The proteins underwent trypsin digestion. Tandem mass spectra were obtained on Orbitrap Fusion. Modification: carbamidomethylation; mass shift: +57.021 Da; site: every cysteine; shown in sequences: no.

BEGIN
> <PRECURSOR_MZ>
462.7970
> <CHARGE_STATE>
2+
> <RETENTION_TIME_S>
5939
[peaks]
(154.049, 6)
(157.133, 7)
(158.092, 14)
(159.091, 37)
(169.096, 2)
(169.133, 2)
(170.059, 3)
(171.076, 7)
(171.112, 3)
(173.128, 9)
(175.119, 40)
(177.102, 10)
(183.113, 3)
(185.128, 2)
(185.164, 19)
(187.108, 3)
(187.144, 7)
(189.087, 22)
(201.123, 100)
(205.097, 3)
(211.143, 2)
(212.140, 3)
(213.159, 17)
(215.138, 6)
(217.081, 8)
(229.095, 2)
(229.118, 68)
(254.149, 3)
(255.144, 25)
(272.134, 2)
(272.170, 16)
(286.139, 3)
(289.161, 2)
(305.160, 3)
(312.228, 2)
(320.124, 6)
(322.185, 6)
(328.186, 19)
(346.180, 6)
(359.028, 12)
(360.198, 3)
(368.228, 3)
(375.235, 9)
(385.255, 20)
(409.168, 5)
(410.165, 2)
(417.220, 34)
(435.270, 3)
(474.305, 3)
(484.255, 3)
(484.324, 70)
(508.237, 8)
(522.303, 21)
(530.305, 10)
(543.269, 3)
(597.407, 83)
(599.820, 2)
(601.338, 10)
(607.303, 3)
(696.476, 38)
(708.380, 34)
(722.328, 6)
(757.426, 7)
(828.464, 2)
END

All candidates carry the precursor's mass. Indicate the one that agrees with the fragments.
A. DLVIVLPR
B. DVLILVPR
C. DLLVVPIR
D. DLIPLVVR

Option A: DLVIVLPR. Ion matches (b and y): 8 for A, 5 for B, 5 for C and 3 for D.

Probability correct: 99%
Fragment annotation:
- y1-NH3, 158.09
- y1, 175.12
- int. LV-CO, 185.16
- a2, 201.12
- int. LP, 211.14
- int. LV, 213.16
- b2, 229.12
- y2-NH3, 255.14
- y2, 272.17
- int. VIV, 312.23
- b3, 328.19
- y3-NH3, 368.23
- y3, 385.26
- y4, 484.32
- y5, 597.41
- y6, 696.48
Likely interfering peptide: GDIASLAGVAIGAGGR (3+, m/z 462.26): b3 286.14, y3 289.16, y4 360.20, y5 417.22, y6 530.31, y7 601.34, y9 757.43, y10 828.46